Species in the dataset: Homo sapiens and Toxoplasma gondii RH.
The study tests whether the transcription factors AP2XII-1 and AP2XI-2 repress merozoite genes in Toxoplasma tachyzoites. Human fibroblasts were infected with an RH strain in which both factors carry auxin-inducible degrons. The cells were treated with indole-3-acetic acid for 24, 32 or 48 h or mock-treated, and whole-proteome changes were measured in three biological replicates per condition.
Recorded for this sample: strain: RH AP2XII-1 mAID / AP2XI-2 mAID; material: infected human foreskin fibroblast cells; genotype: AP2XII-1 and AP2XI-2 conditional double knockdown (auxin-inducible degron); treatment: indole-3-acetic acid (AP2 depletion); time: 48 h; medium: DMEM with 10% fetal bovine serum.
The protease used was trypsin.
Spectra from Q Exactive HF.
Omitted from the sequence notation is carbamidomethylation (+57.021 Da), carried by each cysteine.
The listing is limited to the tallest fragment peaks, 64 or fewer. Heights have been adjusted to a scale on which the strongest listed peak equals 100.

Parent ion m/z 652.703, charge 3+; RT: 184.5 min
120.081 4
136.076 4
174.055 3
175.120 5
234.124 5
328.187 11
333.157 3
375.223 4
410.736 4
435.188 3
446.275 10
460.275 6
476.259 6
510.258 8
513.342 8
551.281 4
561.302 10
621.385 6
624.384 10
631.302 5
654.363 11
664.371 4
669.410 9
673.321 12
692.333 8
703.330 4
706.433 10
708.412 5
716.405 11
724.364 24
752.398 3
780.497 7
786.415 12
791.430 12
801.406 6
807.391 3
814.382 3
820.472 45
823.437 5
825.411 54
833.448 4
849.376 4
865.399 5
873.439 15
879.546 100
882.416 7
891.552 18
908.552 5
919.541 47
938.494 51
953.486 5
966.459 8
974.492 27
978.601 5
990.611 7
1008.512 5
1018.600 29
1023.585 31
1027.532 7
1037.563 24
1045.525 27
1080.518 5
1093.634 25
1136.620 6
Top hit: SRPTPIPAVVLTYDVTAR
Estimated probability: 99%
Mods: none
Measured neutral mass: 1955.087 Da
Residues whose order the peaks leave open: S1-P7, V15-A17
Identified fragments: 175.120 -> y1, 446.275 -> y4, 561.302 -> y5, 724.364 -> y6, 825.411 -> y7, 938.494 -> y8, 1037.563 -> y9, 1136.620 -> y10, 375.223 -> b7 2+, 820.472 -> b8, 410.736 -> b8 2+, 919.541 -> b9, 460.275 -> b9 2+, 1018.600 -> b10, 807.391 -> y7-H2O, 990.611 -> a10, 136.076 -> Imm-Y
Likely also present: IVDVPIGPGLLGR, 2+, precursor 653.40. Ions: 328.187 -> b3, 669.410 -> y7, 879.546 -> y9, 1093.634 -> y11